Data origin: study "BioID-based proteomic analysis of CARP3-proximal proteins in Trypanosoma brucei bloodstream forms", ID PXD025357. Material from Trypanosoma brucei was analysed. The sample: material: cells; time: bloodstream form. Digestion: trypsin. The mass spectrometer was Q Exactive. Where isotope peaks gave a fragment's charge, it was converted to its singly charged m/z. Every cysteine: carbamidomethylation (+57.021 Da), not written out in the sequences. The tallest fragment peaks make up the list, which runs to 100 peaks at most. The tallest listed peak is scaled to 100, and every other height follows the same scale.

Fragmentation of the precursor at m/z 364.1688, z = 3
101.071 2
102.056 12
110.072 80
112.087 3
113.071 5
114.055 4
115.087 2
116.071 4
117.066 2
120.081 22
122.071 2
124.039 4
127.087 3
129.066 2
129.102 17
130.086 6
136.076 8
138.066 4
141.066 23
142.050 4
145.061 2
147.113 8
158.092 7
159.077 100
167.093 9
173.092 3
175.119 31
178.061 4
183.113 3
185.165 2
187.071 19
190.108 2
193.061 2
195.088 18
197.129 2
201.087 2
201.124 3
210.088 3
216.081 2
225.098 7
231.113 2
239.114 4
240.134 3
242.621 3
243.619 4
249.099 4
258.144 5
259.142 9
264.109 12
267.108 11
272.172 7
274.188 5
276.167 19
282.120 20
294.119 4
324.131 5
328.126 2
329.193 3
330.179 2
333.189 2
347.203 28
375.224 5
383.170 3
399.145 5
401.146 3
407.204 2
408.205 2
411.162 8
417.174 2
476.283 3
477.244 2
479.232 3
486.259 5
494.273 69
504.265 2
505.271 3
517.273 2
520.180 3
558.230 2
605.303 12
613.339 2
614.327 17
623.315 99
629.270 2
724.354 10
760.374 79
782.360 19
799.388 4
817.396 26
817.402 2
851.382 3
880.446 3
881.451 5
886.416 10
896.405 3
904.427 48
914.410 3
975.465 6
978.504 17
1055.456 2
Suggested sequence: DASGHEFATR - near certain, 99%
PTMs: none
Mass error: +0.6 ppm
Share of listed intensity explained: 73%
Cleavages seen: 9 of 9
Species: Trypanosoma brucei
Residues whose order the peaks leave open: none
Fragment annotation: 159.077 is a2+, 623.315 is y5+, 110.072 is immonium H, 760.374 is y6+, 494.273 is y4+, 904.427 is y8+, 175.119 is y1+, 347.203 is y3+, 817.396 is y7+, 120.081 is immonium F, 282.120 is int SGH, 187.071 is b2+, 276.167 is y2+, 195.088 is int GH, 264.109 is int SGH-H2O, 605.303 is y5-H2O+, 102.056 is immonium E, 267.108 is int HE, 886.416 is y8-H2O+, 167.093 is int GH-CO, 259.142 is y2-NH3+, 411.162 is int SGHE, 158.092 is y1-NH3+, 975.465 is y9+, 324.131 is int GHE, 239.114 is int HE-CO, 799.388 is y7-H2O+, 249.099 is int HE-H2O, 173.092 is int AT, 112.087 is immonium R-NH3, 479.232 is y9-H2O++, 329.193 is y3-H2O+, 330.179 is y3-NH3+, 145.061 is int SG, 117.066 is int SG-CO, 477.244 is y4-NH3+